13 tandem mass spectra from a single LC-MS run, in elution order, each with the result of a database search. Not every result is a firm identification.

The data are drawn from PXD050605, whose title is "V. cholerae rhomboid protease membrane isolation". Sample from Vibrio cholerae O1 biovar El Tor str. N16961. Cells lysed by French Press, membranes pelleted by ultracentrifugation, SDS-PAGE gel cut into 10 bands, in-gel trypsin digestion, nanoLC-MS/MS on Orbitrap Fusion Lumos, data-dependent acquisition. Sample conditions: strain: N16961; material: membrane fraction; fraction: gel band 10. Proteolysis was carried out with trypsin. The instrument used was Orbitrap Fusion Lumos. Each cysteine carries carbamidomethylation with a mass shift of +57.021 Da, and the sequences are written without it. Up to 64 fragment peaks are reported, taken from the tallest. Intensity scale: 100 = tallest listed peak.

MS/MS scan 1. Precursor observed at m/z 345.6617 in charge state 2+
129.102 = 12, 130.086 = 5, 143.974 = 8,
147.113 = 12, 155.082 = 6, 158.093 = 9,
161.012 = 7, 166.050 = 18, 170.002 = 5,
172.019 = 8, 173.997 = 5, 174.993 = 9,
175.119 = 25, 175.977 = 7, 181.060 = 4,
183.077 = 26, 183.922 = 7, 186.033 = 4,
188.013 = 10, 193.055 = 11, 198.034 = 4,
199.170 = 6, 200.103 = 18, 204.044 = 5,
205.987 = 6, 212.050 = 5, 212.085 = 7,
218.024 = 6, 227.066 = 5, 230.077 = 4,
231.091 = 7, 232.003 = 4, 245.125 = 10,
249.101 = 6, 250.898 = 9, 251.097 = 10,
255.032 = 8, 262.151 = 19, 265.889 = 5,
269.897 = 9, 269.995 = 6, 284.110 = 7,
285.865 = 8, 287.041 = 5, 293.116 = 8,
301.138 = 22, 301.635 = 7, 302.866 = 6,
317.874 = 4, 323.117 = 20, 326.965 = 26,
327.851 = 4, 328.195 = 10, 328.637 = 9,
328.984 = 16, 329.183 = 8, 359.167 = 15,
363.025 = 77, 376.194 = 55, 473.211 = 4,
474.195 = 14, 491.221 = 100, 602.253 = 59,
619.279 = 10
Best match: no reliable match
Observed mass: 689.309 Da

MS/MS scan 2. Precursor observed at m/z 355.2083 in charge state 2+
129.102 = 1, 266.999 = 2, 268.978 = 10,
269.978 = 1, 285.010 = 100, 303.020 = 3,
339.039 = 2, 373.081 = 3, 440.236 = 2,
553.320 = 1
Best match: unknown
Observed mass: 708.402 Da

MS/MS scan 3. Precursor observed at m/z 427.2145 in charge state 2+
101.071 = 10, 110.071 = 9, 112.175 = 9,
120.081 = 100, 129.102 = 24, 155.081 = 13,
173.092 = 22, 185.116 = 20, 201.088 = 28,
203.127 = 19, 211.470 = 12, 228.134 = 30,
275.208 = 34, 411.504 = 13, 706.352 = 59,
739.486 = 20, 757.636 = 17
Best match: FGQMDKK, probability 50%
Observed mass: 852.414 Da
Ion assignments:
  275.208 y(2)
  706.352 y(6)
  129.102 y(1)-H2O
  101.071 imm(Q)
  120.081 imm(F)

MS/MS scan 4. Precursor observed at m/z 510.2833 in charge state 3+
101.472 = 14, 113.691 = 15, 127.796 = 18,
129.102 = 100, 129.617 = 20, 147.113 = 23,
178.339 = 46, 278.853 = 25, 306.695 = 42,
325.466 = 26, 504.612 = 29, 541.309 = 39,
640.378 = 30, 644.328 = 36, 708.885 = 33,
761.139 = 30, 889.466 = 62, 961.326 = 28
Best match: IKGQNVEEADAVKK, probability 90%
Bonds covered: 4 of 13
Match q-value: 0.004
Protein: AsmA protein (VC_1039, Q9KT66)
Observed mass: 1527.828 Da
Residues the ladder does not order: I1-K2, G3-N5, E7-K13
Ion assignments:
  147.113 y(1)
  889.466 y(8)
  644.328 y(12)^2+
  541.309 b(5)
  640.378 b(6)
  129.102 y(1)-H2O
  504.612 prec-NH3^3+

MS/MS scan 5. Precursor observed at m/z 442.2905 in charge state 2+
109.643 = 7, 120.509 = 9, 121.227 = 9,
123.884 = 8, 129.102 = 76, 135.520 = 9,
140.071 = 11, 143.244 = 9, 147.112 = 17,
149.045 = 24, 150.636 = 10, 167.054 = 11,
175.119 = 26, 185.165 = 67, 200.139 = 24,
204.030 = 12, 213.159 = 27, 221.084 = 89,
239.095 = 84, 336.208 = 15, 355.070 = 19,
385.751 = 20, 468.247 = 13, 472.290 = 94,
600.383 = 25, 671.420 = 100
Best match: no peptide assigned
Observed mass: 882.566 Da

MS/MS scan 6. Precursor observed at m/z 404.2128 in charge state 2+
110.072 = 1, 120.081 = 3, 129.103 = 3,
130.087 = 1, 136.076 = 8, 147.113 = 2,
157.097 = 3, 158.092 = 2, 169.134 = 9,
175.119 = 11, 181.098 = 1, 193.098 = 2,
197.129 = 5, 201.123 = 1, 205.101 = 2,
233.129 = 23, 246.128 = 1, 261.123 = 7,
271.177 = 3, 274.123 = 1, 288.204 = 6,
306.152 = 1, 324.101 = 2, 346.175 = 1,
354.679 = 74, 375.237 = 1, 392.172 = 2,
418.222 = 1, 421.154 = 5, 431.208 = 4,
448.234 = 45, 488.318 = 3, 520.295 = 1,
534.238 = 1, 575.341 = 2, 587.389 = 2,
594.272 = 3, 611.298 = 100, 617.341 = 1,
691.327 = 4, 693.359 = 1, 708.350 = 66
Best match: no reliable match
Observed mass: 806.411 Da

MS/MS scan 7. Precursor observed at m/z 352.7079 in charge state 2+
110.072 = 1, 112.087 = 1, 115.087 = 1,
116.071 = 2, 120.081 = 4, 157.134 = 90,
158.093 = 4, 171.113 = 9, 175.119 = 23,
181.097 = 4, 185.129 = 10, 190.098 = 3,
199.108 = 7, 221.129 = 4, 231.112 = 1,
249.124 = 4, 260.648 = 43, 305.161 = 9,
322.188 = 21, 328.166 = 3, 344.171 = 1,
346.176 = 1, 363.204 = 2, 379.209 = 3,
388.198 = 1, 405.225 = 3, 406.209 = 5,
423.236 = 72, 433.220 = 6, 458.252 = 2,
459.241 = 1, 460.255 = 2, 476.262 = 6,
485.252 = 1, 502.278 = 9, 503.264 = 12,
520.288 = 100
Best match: GLKSGSR, probability 30%
Observed mass: 703.401 Da
Ion assignments:
  175.119 y(1)
  406.209 y(4)
  171.113 b(2)
  158.093 y(1)-NH3
  388.198 y(4)-H2O
  112.087 imm(R-NH3)

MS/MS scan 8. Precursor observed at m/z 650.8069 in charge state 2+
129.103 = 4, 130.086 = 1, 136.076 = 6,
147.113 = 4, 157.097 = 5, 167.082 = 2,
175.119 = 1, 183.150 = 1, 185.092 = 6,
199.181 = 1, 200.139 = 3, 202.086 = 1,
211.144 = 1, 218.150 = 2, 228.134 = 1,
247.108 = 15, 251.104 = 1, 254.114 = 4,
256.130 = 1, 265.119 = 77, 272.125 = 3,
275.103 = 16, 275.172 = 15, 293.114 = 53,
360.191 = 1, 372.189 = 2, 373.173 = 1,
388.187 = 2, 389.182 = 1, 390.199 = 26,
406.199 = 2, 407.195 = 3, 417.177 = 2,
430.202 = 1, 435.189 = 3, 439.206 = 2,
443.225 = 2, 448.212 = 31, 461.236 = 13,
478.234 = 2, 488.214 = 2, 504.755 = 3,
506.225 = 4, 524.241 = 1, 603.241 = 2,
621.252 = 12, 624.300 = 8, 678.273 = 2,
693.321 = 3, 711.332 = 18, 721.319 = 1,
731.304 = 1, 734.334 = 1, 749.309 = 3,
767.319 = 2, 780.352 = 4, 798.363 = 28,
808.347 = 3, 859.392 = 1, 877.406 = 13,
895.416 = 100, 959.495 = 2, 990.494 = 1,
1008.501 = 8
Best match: no reliable match
Observed mass: 1299.599 Da

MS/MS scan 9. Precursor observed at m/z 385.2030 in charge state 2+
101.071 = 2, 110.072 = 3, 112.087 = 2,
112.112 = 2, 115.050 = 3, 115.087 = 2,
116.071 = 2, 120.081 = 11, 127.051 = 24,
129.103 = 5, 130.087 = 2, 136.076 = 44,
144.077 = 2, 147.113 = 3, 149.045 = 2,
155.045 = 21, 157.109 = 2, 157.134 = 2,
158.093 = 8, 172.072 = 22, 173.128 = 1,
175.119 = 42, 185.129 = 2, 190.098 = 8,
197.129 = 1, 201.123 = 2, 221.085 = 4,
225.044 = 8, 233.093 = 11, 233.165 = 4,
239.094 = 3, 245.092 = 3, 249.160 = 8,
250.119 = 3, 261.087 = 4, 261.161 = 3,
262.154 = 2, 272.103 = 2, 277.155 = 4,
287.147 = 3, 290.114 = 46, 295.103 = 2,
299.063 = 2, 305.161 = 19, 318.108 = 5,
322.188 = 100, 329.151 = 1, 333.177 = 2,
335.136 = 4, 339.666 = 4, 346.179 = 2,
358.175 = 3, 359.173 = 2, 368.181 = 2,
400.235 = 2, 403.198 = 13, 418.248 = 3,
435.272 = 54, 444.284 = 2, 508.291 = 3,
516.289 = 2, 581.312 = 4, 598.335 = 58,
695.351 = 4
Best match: unknown
Observed mass: 768.391 Da

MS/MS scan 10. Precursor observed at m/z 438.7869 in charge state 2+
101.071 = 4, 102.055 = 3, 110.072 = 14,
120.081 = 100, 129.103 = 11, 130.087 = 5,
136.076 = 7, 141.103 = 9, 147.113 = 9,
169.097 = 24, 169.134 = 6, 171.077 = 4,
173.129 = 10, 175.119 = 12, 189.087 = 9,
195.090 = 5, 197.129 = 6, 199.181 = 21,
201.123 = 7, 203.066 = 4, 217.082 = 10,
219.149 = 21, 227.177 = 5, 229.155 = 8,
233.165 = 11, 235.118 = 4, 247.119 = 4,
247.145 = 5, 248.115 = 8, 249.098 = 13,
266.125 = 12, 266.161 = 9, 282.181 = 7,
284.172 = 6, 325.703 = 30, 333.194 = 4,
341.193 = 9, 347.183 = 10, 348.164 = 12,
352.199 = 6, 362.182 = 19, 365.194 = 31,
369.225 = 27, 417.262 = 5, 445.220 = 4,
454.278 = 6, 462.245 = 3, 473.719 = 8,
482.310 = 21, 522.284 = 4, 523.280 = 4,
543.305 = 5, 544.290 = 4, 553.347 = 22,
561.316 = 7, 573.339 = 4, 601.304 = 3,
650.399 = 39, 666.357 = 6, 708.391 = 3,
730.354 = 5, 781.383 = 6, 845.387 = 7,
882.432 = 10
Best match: ILPALPPR, probability 85%
Bonds covered: 5 of 7
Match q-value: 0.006
Protein: NADH dehydrogenase (VC_1890, Q9KQV8)
Observed mass: 875.559 Da
Residues the ladder does not order: none
Ion assignments:
  175.119 y(1)
  369.225 y(3)
  482.310 y(4)
  553.347 y(5)
  650.399 y(6)
  325.703 y(6)^2+
  227.177 b(2)
  352.199 y(3)-NH3
  199.181 a(2)
  282.181 internal LPA
Likely interfering peptide: QHVPVFVTDEM(ox)IGHK [z=4] - y(1) 147.113, b(2) 266.125, y(2) 284.172, y(3) 341.193, b(3) 365.194, y(4) 454.278, b(4) 462.245, b(5) 561.316, y(6) 730.354, y(7) 845.387

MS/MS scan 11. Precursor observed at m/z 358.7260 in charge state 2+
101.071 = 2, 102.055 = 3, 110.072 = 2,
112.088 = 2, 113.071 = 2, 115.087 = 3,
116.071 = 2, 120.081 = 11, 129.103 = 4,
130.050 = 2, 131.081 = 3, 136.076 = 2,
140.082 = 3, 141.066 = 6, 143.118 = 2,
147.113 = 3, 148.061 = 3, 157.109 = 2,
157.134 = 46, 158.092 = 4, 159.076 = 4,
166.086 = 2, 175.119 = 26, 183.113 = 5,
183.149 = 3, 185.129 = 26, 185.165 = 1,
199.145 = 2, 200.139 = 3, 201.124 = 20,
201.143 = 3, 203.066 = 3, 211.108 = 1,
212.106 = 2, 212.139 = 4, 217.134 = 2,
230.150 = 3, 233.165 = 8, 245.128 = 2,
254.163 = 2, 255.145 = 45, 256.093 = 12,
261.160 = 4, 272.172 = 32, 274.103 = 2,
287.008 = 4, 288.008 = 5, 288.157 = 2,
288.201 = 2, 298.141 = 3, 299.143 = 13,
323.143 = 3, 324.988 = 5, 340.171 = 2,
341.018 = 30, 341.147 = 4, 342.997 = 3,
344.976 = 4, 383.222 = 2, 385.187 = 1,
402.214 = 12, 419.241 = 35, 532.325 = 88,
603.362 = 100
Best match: none found
Observed mass: 715.437 Da

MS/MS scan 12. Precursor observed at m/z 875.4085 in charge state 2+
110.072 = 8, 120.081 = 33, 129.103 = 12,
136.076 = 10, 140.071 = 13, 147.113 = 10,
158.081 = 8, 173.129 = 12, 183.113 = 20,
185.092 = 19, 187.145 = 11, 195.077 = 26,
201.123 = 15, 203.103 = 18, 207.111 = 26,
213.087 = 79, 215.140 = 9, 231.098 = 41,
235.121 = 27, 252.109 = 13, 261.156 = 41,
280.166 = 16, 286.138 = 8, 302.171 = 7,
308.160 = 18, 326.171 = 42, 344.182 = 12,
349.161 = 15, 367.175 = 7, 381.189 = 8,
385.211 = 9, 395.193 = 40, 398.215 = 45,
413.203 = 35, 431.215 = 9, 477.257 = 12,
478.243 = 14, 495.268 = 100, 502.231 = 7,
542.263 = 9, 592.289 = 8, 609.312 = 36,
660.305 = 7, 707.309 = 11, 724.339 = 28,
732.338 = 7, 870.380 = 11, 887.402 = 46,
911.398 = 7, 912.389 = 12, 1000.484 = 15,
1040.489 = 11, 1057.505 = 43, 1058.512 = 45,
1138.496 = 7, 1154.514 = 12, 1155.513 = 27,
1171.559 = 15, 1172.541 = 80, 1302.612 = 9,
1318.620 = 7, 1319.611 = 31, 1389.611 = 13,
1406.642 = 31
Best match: no reliable match
Observed mass: 1748.802 Da
Part of the spectrum fits: ETLSFNGLYDNPHNK [z=2] - y(1) 147.113, b(2) 231.098, y(2) 261.156, b(3) 344.182, y(3) 398.215, b(4) 431.215, y(4) 495.268, y(5) 609.312, y(6) 724.339, y(7) 887.402, y(8) 1000.484, y(9) 1057.505, y(11) 1318.620

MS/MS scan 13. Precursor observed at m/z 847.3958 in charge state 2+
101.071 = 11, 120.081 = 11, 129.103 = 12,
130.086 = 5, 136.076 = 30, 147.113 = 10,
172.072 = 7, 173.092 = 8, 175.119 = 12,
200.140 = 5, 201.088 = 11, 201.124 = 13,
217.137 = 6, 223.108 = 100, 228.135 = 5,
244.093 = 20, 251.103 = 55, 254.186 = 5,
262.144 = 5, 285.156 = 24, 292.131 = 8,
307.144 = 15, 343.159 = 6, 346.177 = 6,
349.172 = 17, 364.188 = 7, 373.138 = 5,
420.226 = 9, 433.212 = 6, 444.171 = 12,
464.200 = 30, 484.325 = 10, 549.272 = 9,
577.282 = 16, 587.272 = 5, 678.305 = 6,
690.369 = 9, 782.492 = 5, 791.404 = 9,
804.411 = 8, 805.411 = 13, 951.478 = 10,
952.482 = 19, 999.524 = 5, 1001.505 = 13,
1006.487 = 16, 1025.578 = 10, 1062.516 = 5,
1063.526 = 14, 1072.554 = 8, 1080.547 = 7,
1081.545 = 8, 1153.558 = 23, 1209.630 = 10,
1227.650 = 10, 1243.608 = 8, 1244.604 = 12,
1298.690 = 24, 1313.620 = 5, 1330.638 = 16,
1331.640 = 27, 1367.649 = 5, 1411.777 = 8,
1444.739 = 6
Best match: (ac)-M(ox)FLDQVNQIGDMPK, probability 25%; NAVDSM(ox)GNVVAESNAAK picked at isotope +1, probability 15%
More than one peptide fits the precursor and some of the fragments.
Observed mass: 1692.777 Da
Ion assignments for the leading candidate:
  147.113 y(1)
  1001.505 y(9)
  1244.604 y(11)
  129.103 y(1)-H2O
  130.086 y(1)-NH3
  101.071 imm(Q)
  120.081 imm(F)
Likely interfering peptide: SYISYQFNLLDSDK [z=2] - b(2) 251.103, y(3) 349.172, b(3) 364.188, y(4) 464.200, y(5) 577.282, y(6) 690.369, y(7) 804.411, y(8) 951.478